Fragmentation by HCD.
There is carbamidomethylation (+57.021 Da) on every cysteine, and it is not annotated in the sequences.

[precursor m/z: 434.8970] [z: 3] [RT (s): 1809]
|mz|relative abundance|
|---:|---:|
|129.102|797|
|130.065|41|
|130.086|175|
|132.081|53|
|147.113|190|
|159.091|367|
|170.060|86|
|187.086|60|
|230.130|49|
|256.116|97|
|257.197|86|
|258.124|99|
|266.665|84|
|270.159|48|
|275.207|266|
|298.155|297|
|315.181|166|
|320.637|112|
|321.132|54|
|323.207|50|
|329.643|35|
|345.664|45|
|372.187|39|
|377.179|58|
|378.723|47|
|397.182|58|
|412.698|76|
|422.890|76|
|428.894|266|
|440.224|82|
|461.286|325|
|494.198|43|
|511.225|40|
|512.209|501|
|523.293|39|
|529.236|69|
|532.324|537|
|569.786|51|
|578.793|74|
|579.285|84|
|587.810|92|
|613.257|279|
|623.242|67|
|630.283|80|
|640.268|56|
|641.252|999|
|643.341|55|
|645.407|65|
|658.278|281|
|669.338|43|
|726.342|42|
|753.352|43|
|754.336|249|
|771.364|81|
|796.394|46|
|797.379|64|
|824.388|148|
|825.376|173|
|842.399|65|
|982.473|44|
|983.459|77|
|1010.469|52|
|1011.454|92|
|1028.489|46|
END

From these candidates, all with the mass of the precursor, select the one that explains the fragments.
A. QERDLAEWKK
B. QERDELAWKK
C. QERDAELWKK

QERDELAWKK (B). Compare the matched b and y ions: 9 for A, 15 for B and 9 for C.

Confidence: 99%
Assignments: 147.11 -> y1 | 275.21 -> y2 | 461.29 -> y3 | 532.32 -> y4 | 266.67 -> y4++ | 645.41 -> y5 | 323.21 -> y5++ | 523.29 -> y8++ | 587.81 -> y9++ | 529.24 -> b4 | 658.28 -> b5 | 329.64 -> b5++ | 771.36 -> b6 | 842.40 -> b7 | 578.79 -> b9++ | 129.10 -> y1-H2O | 130.09 -> y1-NH3 | 257.20 -> y2-H2O | 378.72 -> y6-H2O++ | 397.18 -> b3-NH3 | 511.23 -> b4-H2O | 512.21 -> b4-NH3 | 256.12 -> b4-H2O++ | 640.27 -> b5-H2O | 641.25 -> b5-NH3 | 320.64 -> b5-H2O++ | 321.13 -> b5-NH3++ | 753.35 -> b6-H2O | 754.34 -> b6-NH3 | 377.18 -> b6-H2O++ | 824.39 -> b7-H2O | 825.38 -> b7-NH3 | 412.70 -> b7-H2O++ | 1010.47 -> b8-H2O | 1011.45 -> b8-NH3 | 569.79 -> b9-H2O++ | 630.28 -> a5 | 428.89 -> p-H2O+++ | 230.13 -> int. AW-CO | 258.12 -> int. AW | 315.18 -> int. WK | 159.09 -> immonium W